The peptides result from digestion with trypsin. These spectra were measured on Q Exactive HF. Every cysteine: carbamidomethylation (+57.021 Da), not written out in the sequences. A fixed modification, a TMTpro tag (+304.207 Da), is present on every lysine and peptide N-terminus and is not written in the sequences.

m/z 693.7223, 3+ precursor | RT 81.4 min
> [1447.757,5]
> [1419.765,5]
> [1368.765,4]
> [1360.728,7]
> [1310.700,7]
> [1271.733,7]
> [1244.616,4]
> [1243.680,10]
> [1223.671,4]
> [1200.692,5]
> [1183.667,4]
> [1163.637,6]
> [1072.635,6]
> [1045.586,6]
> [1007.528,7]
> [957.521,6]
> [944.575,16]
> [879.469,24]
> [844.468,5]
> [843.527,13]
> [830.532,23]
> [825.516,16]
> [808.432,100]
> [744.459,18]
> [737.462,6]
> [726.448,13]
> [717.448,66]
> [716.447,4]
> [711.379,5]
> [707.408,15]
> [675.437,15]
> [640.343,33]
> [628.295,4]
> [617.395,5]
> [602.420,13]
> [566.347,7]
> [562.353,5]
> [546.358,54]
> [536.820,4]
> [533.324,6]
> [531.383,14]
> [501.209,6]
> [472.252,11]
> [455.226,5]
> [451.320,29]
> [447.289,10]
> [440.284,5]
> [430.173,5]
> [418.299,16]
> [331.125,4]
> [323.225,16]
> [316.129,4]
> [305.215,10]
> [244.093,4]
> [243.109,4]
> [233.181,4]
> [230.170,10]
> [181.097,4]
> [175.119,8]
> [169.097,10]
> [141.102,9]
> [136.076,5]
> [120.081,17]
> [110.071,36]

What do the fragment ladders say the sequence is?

The precursor ion at m/z 693.7223 carries charge 3+, so its neutral mass is 2078.145 Da.

y series | from C-terminus | start H2O + H+ (19.018):
y1 175.119: +156.101 = R
y ion 472.252: +297.133 = a gap, left open
y ion 640.343: +168.091 = a gap (could be A + P, in either order)
y ion 711.379: +71.036 = A
y ion 808.432: +97.053 = P
y ion 879.469: +71.037 = A
y ion 1007.528: +128.059 = Q
What remains between the final y ion and the whole peptide (MH+)? 1071.62 = a gap, left open

Beginning at a proton (1.007), read the b ions from the N-terminus:
b1 418.299: +417.292 = L/I with the terminal +304.21
b2 531.383: +113.084 = L/I
b3 602.420: +71.037 = A
b4 717.448: +115.028 = D
b5 830.532: +113.084 = L/I
b6 944.575: +114.043 = N
b7 1072.635: +128.060 = Q
b8 1200.692: +128.057 = Q
b9 1271.733: +71.041 = A

These steps get as far as LLADLNQQAPA(168.091 Da)(297.133 Da)R, leaving the gaps open. L stands for leucine or isoleucine, which have the same mass.

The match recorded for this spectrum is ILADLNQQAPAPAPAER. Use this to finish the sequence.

The gap of 168.091 is PA, calculated 168.090.
The gap of 297.133 is PAE, calculated 297.132.
Total: 2078.144 Da calculated, 2078.145 Da from the precursor.

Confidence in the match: near certain
Ion assignments: {"internal AP-CO": 141.102, "internal AP": 169.097, "y1": 175.119, "internal NQ": 243.109, "whole tag": 305.215, "b1": 418.299, "y4-NH3": 455.226, "y4": 472.252, "b2": 531.383, "b3": 602.420, "y6": 640.343, "y7": 711.379, "b4": 717.448, "y8": 808.432, "b5": 830.532, "y9": 879.469, "b6": 944.575, "y10": 1007.528, "b7": 1072.635, "b8-NH3": 1183.667, "b8": 1200.692, "b9": 1271.733}